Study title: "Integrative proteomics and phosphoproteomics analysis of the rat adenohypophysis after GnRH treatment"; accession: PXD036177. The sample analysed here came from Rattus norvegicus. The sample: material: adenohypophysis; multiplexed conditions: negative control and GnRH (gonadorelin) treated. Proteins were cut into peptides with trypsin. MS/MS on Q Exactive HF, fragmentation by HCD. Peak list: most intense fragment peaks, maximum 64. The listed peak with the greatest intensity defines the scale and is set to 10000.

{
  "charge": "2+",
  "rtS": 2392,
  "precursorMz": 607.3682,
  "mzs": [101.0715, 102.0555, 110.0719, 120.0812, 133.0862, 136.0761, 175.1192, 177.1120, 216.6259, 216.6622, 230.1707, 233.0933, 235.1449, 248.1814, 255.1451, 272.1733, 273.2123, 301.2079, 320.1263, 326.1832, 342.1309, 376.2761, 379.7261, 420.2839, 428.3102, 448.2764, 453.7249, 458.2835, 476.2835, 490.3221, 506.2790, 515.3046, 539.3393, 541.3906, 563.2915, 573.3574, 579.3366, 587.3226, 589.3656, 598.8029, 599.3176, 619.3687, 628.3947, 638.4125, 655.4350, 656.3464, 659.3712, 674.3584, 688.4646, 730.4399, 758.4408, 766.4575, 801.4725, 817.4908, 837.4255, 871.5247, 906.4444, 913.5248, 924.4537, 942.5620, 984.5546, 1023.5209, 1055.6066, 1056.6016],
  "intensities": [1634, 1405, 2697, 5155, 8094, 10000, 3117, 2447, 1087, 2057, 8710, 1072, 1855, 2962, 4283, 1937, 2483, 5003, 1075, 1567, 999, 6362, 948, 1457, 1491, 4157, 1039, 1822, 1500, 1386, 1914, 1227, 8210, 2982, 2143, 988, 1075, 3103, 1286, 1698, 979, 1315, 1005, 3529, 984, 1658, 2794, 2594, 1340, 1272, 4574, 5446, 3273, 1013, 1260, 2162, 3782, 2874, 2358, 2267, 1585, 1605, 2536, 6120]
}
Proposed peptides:
- [TMT6plex]-AFPNVIAPR, 0.99
Modified residues: a TMT 6/10/11-plex tag on the N-terminus
Formula: C54[13C]4H93N14[15N]O13
Calculated monoisotopic mass: 1212.7182 Da
Error: +3.0 ppm
Intensity explained: 34%
Bond coverage: 7 of 8
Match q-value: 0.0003
Stretches of unproven order: P3-N4
Labelled peaks: 175.12 y1, 272.17 y2, 766.46 y7, 913.52 y8, 301.21 b1, 448.28 b2, 659.37 b4, 758.44 b5, 871.52 b6, 942.56 b7, 255.15 y2-NH3, 326.18 y3-NH3, 273.21 a1, 420.28 a2, 120.08 Imm-F, 230.17 intact tag